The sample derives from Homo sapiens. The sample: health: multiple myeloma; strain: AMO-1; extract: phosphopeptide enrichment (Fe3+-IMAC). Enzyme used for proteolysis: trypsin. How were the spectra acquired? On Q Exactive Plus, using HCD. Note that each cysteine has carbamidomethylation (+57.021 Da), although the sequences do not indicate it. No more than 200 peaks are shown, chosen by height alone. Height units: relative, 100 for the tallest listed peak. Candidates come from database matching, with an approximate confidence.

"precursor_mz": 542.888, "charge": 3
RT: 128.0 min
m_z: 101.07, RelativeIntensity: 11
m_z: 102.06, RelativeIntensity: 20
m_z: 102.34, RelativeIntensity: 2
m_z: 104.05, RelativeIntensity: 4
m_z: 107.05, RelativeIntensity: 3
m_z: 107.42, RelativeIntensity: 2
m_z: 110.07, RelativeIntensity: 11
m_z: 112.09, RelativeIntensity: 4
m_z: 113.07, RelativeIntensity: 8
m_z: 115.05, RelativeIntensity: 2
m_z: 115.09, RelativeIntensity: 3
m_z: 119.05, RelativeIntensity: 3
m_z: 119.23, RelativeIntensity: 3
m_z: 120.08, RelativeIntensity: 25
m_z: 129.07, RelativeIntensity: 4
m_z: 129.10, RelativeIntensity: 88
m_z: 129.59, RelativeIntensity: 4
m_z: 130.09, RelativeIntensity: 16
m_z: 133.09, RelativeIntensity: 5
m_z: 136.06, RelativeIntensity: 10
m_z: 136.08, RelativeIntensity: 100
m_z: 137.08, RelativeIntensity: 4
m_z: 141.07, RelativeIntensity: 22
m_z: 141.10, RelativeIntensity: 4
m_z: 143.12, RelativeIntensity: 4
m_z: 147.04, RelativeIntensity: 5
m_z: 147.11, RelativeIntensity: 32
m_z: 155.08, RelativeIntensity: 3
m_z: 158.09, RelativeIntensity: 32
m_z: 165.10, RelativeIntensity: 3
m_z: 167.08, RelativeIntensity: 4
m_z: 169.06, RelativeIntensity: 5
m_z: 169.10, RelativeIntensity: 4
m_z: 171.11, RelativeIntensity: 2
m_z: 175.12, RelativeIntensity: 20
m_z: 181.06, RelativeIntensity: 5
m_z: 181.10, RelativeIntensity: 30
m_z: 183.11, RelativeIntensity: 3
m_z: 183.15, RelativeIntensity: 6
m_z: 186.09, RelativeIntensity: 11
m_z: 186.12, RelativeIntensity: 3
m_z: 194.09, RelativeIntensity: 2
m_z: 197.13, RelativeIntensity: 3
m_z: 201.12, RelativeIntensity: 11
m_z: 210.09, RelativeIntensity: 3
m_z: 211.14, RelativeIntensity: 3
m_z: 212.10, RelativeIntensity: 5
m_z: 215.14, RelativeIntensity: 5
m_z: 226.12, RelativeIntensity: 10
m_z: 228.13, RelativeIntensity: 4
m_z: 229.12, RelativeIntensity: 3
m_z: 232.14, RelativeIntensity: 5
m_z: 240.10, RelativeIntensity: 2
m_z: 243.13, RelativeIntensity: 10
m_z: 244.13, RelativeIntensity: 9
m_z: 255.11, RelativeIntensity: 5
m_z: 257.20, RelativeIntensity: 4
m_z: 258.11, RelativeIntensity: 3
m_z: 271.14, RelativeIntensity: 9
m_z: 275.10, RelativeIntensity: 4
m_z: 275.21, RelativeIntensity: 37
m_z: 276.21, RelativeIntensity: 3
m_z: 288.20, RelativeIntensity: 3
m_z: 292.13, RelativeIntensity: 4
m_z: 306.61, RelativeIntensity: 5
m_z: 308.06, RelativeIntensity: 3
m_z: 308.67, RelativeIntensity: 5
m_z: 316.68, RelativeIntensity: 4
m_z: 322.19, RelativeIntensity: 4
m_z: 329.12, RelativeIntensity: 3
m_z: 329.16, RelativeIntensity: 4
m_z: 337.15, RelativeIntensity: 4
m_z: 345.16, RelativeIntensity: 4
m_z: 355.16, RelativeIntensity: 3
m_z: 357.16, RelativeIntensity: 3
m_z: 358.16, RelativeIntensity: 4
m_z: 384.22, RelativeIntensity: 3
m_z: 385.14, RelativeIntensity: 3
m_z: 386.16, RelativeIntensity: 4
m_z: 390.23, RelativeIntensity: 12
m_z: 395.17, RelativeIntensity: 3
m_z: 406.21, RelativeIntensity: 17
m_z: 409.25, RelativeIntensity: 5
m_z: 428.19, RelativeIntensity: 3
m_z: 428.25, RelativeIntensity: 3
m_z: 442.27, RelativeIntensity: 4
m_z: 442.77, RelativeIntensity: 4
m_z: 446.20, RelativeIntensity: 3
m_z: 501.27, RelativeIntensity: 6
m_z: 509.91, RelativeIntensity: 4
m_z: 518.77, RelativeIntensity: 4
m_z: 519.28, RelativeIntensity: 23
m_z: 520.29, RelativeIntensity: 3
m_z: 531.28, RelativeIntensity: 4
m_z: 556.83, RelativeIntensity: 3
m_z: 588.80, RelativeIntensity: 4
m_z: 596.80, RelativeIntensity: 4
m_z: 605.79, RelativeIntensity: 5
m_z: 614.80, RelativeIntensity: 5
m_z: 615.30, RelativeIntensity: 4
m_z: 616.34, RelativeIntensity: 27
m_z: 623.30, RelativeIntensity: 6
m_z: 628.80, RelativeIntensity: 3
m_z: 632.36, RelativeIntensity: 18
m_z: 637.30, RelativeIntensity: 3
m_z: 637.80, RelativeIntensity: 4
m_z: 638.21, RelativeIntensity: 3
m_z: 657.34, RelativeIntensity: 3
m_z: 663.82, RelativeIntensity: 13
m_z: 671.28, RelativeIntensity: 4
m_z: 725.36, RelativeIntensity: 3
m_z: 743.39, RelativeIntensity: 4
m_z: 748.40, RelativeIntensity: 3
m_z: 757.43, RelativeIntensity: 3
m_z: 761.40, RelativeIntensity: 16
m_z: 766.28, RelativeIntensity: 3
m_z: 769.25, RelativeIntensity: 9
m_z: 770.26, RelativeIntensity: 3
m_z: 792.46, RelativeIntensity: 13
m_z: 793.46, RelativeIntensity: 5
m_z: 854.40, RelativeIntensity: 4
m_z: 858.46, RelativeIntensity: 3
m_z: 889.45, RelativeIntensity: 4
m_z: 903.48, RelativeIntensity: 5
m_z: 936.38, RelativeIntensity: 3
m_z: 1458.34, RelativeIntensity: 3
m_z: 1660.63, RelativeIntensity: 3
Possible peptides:
- NAS[Phospho]AS[Phospho]FQELEDKK	confident
Modified residues: phosphorylation on S3 and phosphorylation on S5
Molecular formula: C62H101N17O30P2
Calculated mass: 1625.6375 Da
Backbone bonds with an ion: 9 of 12
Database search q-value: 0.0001
From protein: DnaJ homolog subfamily C member 2 (DNAJC2, Q99543)
Location: 45-57
Species: Homo sapiens
Peaks accounted for:
  129.10 y1-H2O
  275.21 y2
  147.11 y1
  158.09 a2
  120.08 immonium F
  519.28 y4
  102.06 immonium E
  632.36 y5
  761.40 y6
  130.09 y1-NH3
  390.23 y3
  186.09 b2
  101.07 immonium Q
  501.27 y4-H2O
  255.11 b3-H3PO4
  169.06 b2-NH3
  257.20 y2-H2O
  129.59 y2-NH3^2
  889.45 y7
  518.77 y8^2
  588.80 y10-H3PO4^2
  743.39 y6-H2O
  316.68 y5^2
  358.16 LED internal
  276.21 y2 M+1